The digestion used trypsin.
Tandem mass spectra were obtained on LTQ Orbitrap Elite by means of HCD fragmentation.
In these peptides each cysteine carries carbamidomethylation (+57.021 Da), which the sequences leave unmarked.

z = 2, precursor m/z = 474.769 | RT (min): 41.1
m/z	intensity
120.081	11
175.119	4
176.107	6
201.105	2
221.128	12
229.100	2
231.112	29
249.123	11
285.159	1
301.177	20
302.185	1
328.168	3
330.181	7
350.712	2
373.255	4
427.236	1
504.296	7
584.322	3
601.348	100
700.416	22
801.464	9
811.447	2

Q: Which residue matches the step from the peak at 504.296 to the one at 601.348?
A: Observed difference: 97.052. Matching residue: proline (P). Residue mass: 97.053.

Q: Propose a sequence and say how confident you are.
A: FTVPMVVR [99%]

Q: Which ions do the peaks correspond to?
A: 601.348 = y5; 231.112 = b2-H2O; 700.416 = y6; 301.177 = y5^2+; 221.128 = a2; 249.123 = b2; 120.081 = imm F; 801.464 = y7; 504.296 = y4; 330.181 = b3-H2O; 373.255 = y3; 175.119 = y1; 584.322 = y5-NH3; 328.168 = internal VPM; 229.100 = internal PM; 201.105 = internal PM-CO; 350.712 = y6^2+; 427.236 = b4-H2O

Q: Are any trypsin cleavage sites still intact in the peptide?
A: Count: 0.

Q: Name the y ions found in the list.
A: y1, y3, y4, y5, y6 and y7.